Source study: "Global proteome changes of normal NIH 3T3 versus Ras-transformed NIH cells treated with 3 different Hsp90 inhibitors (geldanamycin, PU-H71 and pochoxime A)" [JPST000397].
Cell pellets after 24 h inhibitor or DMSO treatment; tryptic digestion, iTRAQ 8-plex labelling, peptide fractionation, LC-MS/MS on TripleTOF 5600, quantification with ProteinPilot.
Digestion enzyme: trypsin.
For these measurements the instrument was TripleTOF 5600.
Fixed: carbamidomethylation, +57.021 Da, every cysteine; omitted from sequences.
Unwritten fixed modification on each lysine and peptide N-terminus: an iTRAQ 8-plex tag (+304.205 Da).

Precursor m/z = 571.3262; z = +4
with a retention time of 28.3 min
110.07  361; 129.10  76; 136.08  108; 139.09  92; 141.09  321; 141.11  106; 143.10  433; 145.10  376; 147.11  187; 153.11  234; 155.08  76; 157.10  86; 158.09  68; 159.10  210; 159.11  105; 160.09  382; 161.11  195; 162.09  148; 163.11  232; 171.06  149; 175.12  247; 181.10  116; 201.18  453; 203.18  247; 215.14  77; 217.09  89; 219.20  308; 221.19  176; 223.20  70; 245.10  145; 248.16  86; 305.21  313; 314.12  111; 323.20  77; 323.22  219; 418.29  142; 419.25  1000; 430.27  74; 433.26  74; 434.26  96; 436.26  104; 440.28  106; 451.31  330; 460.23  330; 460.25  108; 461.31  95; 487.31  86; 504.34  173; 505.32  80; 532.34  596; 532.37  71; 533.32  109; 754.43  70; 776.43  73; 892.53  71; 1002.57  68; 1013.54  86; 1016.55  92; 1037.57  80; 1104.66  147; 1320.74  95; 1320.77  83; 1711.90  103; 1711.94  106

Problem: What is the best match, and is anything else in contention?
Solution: NLPM(+15.99)SVTDIVKPGMR (prob. 99%)

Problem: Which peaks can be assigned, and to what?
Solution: 175.12 y(1); 460.23 y(4); 892.53 y(5); 1320.77 y(9); 419.25 b(1); 532.34 b(2); 776.43 b(4); 158.09 y(1)-NH3; 504.34 a(2); 305.21 intact tag

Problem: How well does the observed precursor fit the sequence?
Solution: Computed m/z 571.3260, giving +0.4 ppm error.

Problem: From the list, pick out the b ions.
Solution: b1, b2 and b4.

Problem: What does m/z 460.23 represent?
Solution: What appears at m/z 460.23 is y(4), namely the last 4 residues (PGMR), charge 1+.